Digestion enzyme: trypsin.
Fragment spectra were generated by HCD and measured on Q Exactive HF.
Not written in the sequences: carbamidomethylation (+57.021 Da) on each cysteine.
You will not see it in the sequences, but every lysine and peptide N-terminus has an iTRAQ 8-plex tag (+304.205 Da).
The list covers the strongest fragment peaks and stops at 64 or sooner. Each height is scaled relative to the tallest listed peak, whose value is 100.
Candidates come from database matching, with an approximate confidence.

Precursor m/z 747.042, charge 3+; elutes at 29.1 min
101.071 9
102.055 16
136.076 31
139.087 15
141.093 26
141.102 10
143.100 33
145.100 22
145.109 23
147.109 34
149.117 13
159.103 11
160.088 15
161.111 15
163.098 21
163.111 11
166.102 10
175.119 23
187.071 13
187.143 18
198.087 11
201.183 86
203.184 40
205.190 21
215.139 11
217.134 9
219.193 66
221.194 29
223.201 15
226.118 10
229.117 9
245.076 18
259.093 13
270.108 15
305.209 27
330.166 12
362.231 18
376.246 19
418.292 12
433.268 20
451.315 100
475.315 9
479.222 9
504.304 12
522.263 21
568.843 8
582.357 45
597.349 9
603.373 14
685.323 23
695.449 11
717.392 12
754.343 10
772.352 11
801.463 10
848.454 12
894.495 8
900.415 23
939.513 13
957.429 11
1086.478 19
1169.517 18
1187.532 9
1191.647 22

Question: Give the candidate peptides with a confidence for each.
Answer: GCYSQGETIDELMK
Reliability: 99%

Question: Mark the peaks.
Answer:
101.071 imm(Q)
102.055 imm(E)
136.076 imm(Y)
305.209 tag ion
330.166 int. TID
362.231 b1
451.315 y1
522.263 b2
582.357 y2
685.323 b3
695.449 y3
754.343 b4-H2O
772.352 b4
900.415 b5
939.513 y5
957.429 b6
1086.478 b7
1169.517 b8-H2O
1187.532 b8

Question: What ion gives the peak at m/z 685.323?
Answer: At m/z 685.323: b3, corresponding to the first 3 residues (GCY), charge 1+.

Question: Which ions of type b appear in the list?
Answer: b1, b2, b3, b4, b5, b6, b7 and b8.